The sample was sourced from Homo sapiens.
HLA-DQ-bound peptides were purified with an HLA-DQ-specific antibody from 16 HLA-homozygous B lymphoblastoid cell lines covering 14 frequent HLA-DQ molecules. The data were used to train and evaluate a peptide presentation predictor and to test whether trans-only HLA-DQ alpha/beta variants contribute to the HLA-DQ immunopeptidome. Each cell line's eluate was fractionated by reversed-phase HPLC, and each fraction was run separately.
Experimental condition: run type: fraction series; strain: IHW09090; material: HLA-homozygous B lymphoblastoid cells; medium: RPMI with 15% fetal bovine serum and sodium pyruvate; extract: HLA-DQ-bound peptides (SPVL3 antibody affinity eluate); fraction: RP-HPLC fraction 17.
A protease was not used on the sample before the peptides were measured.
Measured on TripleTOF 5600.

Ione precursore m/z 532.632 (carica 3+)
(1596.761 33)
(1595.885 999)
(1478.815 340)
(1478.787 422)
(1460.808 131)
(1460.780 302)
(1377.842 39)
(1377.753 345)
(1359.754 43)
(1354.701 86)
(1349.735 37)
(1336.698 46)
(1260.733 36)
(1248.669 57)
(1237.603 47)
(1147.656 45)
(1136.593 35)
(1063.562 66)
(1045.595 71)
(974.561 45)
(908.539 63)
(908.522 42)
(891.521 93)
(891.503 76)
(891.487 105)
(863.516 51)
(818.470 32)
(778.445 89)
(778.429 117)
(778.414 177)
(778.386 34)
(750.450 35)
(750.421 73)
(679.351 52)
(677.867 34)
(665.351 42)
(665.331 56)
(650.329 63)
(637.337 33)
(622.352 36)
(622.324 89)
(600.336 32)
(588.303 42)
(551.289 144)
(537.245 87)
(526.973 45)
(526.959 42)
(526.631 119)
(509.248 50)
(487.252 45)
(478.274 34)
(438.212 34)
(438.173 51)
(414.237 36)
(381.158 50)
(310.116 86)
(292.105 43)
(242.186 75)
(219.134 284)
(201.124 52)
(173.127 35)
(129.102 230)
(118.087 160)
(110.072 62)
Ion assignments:
immonium H: 110.072
y1: 118.087
y2-H2O: 201.124
y2: 219.134
b2: 242.186
internal GDH: 310.116
b4: 414.237
internal KGDH: 438.212
p-H2O 3+: 526.631
p-NH3 3+: 526.959
b5: 551.289
b6: 622.324
b7: 679.351
a8: 750.421
b8: 778.414
y8: 818.470
a9: 863.516
b9: 891.503
y10: 974.561
y11: 1045.595
y14-H2O: 1336.698
y14: 1354.701
b14-H2O: 1359.754
b14: 1377.753
b15-H2O: 1460.780
b15: 1478.787
p: 1595.885
Sequence: LKGDHAGVLKASAETV, 0.99
Modified residues: none
Elemental formula: C69H118N20O23
Backbone bonds with an ion: 9 of 15
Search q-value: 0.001
Neutral mass: 1594.874 Da
Residues whose order the peaks leave open: L1-K2, G3-D4, K10-E14